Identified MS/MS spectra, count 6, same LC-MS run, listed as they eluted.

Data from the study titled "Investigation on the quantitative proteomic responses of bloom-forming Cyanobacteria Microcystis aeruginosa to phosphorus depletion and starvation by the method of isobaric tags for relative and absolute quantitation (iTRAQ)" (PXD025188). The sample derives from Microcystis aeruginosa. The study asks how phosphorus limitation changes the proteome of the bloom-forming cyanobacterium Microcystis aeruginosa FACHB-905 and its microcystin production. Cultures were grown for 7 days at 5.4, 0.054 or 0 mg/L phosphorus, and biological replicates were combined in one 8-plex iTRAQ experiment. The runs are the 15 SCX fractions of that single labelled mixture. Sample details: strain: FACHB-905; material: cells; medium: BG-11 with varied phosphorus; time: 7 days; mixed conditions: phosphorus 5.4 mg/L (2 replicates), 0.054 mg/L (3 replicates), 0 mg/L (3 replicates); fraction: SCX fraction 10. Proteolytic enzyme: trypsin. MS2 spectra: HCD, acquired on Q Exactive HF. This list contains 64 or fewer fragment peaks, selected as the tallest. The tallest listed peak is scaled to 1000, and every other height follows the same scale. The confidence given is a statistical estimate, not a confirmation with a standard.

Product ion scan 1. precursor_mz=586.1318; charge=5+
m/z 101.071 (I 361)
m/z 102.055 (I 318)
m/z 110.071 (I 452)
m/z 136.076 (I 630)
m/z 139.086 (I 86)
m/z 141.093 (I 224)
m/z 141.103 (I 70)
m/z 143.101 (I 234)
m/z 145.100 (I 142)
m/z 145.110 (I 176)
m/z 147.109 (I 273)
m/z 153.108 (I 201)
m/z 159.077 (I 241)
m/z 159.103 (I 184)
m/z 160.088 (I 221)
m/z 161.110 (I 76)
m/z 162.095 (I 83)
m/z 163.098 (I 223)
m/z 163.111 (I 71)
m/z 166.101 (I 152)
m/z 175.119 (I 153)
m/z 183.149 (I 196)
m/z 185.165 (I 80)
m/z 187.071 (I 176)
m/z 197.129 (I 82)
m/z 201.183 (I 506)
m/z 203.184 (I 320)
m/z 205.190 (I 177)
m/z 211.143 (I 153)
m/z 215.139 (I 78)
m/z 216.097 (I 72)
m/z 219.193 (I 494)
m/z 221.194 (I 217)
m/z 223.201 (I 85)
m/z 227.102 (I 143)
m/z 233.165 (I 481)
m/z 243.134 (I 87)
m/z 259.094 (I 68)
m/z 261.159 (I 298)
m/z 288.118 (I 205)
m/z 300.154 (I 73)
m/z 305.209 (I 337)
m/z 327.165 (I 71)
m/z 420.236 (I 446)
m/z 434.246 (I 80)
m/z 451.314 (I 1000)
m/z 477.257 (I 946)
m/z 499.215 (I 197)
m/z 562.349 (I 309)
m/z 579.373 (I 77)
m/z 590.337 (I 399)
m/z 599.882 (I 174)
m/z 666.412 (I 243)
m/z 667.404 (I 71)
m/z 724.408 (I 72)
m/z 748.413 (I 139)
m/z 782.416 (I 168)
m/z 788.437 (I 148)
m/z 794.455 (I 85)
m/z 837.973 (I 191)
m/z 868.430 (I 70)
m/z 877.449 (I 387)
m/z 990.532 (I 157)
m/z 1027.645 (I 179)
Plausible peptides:
1. [iTRAQ8plex]-DGITGELFIVQARPETVQSQK[iTRAQ8plex] isolated at M+2 | high, 99%
Modifications: an iTRAQ 8-plex tag on the N-terminus and an iTRAQ 8-plex tag on K21 | Monoisotopic mass: 2923.6228 Da | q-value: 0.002 | Residues whose order the peaks leave open: T4-G5, F8-I9, A12-V17
Peak labels:
  101.071 immonium Q
  102.055 immonium E
  288.118 internal TGE
  300.154 internal GEL
  305.209 whole tag
  420.236 b1
  451.314 y1
  477.257 b2
  562.349 a3
  579.373 y2
  590.337 b3
  666.412 y3
  724.408 y10(2+)
  748.413 b5
  788.437 y11(2+)
  794.455 y4
  837.973 y12(2+)
  877.449 b6
  990.532 b7

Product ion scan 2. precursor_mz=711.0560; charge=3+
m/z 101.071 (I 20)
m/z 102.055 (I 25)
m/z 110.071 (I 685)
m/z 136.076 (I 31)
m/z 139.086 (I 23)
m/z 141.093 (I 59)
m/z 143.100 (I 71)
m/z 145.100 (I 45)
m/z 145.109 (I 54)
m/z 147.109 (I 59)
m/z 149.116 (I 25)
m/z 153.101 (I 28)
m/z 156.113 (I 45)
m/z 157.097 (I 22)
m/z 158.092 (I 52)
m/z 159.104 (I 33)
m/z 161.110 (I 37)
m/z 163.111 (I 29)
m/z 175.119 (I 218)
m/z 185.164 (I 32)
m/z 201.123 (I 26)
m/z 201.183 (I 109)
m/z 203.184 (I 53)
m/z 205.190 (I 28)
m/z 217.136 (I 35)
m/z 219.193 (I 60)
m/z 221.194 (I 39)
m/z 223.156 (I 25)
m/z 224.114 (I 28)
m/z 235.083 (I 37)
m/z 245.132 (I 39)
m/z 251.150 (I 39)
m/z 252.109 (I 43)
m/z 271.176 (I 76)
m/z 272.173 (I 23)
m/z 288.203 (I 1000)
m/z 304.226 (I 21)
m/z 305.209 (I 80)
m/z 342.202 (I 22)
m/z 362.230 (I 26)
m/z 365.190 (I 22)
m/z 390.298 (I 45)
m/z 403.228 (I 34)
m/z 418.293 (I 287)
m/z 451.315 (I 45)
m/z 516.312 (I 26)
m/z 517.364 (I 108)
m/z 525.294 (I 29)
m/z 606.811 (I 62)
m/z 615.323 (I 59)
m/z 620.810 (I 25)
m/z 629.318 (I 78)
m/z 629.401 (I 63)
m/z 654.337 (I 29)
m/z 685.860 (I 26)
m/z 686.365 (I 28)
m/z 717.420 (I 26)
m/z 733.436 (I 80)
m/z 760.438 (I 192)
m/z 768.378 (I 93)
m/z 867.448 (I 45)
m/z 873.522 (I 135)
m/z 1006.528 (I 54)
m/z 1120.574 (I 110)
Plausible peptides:
1. [iTRAQ8plex]-IVTDGTDNHLMLLDLR isolated at M+1 | high, 99%
Modifications: an iTRAQ 8-plex tag on the N-terminus | Monoisotopic mass: 2129.1457 Da | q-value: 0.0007 | Residues whose order the peaks leave open: T3-D4, G5-D7
Peak labels:
  110.071 immonium H
  158.092 y1-NH3
  175.119 y1
  201.123 internal VT
  217.136 internal LM-CO
  223.156 internal HL-CO
  224.114 internal NH-CO
  245.132 internal LM
  251.150 internal HL
  252.109 internal NH
  271.176 y2-NH3
  288.203 y2
  342.202 internal LLD
  365.190 internal NHL
  390.298 a1
  403.228 y3
  418.293 b1
  516.312 y4
  517.364 b2
  620.810 b9-NH3(2+)
  629.318 b9(2+)
  629.401 y5
  685.860 b10(2+)
  686.365 b10(2+) M+1
  733.436 b4
  760.438 y6
  873.522 y7
  1006.528 b7
  1120.574 b8

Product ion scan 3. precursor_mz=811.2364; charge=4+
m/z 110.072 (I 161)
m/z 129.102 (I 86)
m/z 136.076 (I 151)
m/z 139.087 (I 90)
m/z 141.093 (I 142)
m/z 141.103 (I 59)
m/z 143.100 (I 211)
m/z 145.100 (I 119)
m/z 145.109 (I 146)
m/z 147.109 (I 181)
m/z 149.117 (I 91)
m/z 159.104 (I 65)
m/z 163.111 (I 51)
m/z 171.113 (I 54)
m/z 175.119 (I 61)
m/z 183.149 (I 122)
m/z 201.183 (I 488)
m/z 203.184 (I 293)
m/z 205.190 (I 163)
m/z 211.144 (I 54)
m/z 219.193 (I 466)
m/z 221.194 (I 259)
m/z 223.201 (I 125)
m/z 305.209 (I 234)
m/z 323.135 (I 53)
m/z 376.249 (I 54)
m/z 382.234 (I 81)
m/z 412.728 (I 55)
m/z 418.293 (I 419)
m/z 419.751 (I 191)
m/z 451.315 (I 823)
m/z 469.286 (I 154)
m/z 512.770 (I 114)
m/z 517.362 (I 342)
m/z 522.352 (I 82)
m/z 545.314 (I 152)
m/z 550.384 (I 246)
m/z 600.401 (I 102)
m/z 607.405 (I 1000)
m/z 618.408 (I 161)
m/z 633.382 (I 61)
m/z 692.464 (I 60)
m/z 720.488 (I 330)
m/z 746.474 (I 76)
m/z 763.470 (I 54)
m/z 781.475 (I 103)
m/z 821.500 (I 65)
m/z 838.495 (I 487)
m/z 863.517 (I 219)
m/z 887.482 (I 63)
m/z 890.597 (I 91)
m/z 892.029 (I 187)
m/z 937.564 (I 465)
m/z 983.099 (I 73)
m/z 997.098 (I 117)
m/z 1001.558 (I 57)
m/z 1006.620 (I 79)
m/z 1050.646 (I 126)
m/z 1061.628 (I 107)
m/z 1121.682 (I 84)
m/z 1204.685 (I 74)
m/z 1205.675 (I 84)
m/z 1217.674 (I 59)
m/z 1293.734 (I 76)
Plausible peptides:
1. [iTRAQ8plex]-LVTYGVLAGDK[iTRAQ8plex]GPIEQTGLIGVK[iTRAQ8plex] isolated at M+1 | high, 98%
Modifications: an iTRAQ 8-plex tag on the N-terminus, an iTRAQ 8-plex tag on K11 and an iTRAQ 8-plex tag on K23 | Monoisotopic mass: 3239.9261 Da | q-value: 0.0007 | Residues whose order the peaks leave open: G9-D10, P13-I14, Q16-T17
Peak labels:
  136.076 immonium Y
  171.113 internal GL
  183.149 internal PI-CO
  211.144 internal PI
  305.209 whole tag
  418.293 b1
  451.315 y1
  517.362 b2
  550.384 y2
  600.401 b3-H2O
  607.405 y3
  618.408 b3
  720.488 y4
  763.470 b4-H2O
  781.475 b4
  838.495 b5
  863.517 b11(2+)
  890.597 y6
  892.029 b12(2+)
  937.564 b6
  997.098 b14(2+)
  1050.646 b7
  1061.628 b15(2+)
  1121.682 b8
  1204.685 b18(2+)
  1293.734 b10

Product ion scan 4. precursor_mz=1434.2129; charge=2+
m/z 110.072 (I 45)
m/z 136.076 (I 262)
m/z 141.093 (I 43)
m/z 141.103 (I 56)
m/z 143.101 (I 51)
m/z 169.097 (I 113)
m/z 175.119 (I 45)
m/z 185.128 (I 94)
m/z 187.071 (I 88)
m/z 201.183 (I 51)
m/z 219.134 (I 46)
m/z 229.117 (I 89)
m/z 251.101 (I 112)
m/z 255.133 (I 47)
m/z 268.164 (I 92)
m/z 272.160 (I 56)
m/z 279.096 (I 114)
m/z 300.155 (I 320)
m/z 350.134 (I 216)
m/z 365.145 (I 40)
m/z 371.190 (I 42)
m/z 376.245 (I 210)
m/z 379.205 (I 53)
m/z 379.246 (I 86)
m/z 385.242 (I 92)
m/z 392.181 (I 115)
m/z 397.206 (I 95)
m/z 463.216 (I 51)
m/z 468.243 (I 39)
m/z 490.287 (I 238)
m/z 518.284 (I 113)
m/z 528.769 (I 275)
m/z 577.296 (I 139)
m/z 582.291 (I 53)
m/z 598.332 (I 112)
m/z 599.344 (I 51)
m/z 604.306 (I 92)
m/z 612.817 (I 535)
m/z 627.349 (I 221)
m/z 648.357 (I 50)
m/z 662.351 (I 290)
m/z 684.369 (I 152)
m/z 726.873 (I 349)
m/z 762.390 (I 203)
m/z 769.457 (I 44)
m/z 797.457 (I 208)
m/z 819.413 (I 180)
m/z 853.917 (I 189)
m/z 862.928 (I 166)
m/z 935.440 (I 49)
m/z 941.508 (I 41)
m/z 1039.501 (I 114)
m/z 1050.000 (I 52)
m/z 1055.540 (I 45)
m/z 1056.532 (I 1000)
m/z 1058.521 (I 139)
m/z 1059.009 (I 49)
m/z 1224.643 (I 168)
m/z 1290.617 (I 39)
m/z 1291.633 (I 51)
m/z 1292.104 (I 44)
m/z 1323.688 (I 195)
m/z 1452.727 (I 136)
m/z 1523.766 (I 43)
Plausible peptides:
1. [iTRAQ8plex]-ANHGLSGDPAVEANSYIDYAINALS isolated at M+1 | fairly high, 85%
2. [iTRAQ8plex]-ANHGLSGDPAVEANSYIDYAIN[Deamidated]ALS | very low, 10%
Modifications: an iTRAQ 8-plex tag on the N-terminus | Monoisotopic mass: 2865.4088 Da | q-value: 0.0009 | Residues whose order the peaks leave open: S6-G7, P9-A10, Y16-D18, Y19-A23, L24-S25
Peak labels, assuming the first:
  110.072 immonium H
  136.076 immonium Y
  141.103 internal PA-CO
  169.097 internal PA
  185.128 internal AI
  219.134 y2
  229.117 internal VE
  251.101 internal SY
  268.164 internal PAV
  272.160 y3-H2O
  279.096 internal DY
  300.155 internal AVE
  350.134 internal DYA
  365.145 internal NSY
  371.190 internal AVEA
  376.245 b1
  392.181 internal YID
  397.206 internal PAVE
  463.216 internal IDYA
  468.243 internal PAVEA
  490.287 b2
  582.291 internal PAVEAN
  627.349 b3
  684.369 b4
  726.873 b12(2+)
  762.390 b13(2+)
  769.457 a5
  797.457 b5
  819.413 b14(2+)
  853.917 b15-H2O(2+)
  862.928 b15(2+)
  935.440 b16-H2O(2+)
  941.508 b7
  1039.501 b8-NH3
  1050.000 b18-NH3(2+)
  1056.532 b8
  1058.521 b18(2+)
  1224.643 b10
  1323.688 b11
  1452.727 b12
  1523.766 b13

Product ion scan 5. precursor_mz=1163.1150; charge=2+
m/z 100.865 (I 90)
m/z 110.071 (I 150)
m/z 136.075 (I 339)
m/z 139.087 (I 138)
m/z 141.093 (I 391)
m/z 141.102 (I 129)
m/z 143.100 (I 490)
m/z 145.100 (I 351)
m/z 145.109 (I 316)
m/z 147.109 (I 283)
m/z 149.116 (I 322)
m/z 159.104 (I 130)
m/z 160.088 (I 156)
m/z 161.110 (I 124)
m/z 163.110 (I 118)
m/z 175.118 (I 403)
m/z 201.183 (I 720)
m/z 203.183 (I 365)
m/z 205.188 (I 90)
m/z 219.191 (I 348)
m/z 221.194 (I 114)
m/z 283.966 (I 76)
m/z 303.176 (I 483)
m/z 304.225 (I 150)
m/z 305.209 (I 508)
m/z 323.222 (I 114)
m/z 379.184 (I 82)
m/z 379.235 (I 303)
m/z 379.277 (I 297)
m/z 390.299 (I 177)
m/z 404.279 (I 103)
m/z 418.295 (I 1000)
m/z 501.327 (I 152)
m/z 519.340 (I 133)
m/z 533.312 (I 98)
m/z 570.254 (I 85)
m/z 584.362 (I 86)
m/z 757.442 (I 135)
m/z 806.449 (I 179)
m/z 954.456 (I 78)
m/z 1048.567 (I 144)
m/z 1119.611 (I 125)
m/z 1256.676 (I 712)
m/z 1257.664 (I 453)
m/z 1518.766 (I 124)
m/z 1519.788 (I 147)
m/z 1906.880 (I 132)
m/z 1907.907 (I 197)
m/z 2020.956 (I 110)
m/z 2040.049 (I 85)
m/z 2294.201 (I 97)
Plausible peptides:
1. [iTRAQ8plex]-ITTADFN[Deamidated]HAYQLLVEQR isolated at M+1 | fairly high, 90%
Modifications: an iTRAQ 8-plex tag on the N-terminus and deamidation on N7 | Monoisotopic mass: 2323.2115 Da | Residues whose order the peaks leave open: T3-D5, F6-N7, Y10-Q11, L12-E15
Peak labels:
  110.071 immonium H
  136.075 immonium Y
  175.118 y1
  303.176 y2
  305.209 whole tag
  390.299 a1
  418.295 b1
  501.327 b2-H2O
  519.340 b2
  757.442 y6
  806.449 b5
  1048.567 y8
  1119.611 y9
  1256.676 y10
  1518.766 y12

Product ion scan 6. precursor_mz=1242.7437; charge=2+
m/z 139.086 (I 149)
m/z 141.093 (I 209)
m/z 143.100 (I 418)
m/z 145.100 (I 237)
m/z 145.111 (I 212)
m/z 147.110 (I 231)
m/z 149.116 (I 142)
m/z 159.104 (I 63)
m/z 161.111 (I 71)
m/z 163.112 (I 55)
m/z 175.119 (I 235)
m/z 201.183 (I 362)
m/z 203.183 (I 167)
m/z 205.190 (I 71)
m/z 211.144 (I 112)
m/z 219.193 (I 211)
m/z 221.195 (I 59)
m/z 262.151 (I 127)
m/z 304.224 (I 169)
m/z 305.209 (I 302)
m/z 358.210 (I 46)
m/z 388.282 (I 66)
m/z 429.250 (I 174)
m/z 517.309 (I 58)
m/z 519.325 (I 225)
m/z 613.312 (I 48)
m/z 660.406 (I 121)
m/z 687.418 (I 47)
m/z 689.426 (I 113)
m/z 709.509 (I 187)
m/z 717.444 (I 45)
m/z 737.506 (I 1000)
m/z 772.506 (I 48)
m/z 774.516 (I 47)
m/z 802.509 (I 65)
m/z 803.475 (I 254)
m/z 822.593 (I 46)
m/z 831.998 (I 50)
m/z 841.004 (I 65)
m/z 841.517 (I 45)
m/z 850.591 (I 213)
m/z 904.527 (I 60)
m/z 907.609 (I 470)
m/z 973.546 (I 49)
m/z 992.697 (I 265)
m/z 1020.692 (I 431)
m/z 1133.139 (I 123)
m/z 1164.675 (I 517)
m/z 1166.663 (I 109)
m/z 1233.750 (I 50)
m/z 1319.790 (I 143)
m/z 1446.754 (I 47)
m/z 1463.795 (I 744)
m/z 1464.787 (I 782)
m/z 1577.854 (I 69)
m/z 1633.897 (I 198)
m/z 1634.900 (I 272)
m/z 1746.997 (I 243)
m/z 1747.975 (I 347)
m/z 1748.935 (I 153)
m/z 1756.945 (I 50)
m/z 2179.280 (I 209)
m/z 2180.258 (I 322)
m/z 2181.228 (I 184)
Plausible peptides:
1. [iTRAQ8plex]-K[iTRAQ8plex]LGIPSDLFTPIFAISR isolated at M+1 | high, 99%
Modifications: an iTRAQ 8-plex tag on the N-terminus and an iTRAQ 8-plex tag on K1 | Monoisotopic mass: 2482.4773 Da | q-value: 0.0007 | Residues whose order the peaks leave open: P5-D7, L8-F9, P11-I15
Peak labels:
  175.119 y1
  211.144 internal IP
  262.151 y2
  358.210 y3-NH3
  429.250 y4-NH3
  709.509 a1
  737.506 b1
  803.475 y7
  822.593 a2
  831.998 b10-H2O(2+)
  841.004 b10(2+)
  850.591 b2
  904.527 y8
  907.609 b3
  1020.692 b4
  1164.675 y10
  1233.750 parent-NH3(2+)
  1319.790 b7
  1446.754 y13-NH3
  1463.795 y13
  1464.787 y13 M+1
  1633.897 y15
  1634.900 y15 M+1
  1746.997 y16